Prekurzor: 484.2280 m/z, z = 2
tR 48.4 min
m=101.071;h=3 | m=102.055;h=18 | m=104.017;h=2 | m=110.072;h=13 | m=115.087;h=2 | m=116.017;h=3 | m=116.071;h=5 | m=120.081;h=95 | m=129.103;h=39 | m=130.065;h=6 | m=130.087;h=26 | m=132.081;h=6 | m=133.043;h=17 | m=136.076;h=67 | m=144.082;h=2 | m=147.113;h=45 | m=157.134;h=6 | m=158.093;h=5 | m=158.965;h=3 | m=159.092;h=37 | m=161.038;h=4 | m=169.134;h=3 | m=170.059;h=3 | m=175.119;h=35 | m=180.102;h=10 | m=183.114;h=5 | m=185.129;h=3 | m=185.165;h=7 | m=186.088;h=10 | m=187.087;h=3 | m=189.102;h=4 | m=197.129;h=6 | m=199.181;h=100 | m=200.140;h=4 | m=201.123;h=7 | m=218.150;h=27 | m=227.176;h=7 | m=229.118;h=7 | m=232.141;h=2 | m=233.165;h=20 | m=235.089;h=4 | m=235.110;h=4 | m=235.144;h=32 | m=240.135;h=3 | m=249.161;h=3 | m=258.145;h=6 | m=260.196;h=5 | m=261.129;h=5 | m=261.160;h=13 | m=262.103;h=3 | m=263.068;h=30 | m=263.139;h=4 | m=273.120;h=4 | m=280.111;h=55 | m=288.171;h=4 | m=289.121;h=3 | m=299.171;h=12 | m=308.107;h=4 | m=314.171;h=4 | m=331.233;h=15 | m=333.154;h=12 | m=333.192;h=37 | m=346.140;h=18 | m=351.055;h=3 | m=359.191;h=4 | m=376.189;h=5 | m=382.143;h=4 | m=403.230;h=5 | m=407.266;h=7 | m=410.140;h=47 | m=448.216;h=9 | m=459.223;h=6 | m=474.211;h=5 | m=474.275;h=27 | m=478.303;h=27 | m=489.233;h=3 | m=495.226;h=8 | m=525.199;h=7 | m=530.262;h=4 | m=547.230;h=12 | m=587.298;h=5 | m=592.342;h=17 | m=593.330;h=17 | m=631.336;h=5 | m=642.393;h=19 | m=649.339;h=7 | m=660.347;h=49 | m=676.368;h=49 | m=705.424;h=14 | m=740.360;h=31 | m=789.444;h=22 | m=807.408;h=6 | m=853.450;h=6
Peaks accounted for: 175.119 y1, 403.230 y3, 660.347 y5, 807.408 y6, 308.107 b2, 158.093 y1-NH3, 273.120 y2-NH3, 133.043 a1, 280.111 a2, 120.081 imm F, 159.092 imm W
Best candidate: C[Carbamidomethyl]FWALDR, 98%
Monoisotopic mass: 966.4382 Da | Explained intensity: 23% | Cleavages seen: 4 of 6
Looks chimeric with: LIM[Oxidation]DFLAK (2+, m/z 483.77): 147.113 y1, 218.150 y2, 227.176 b2, 331.233 y3, 478.303 y4, 593.330 y5, 853.450 y7

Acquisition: Sample conditions: organism: Treponema pedis; material: cell pellet. Proteolysis was carried out with trypsin. The instrument in this experiment was Q Exactive.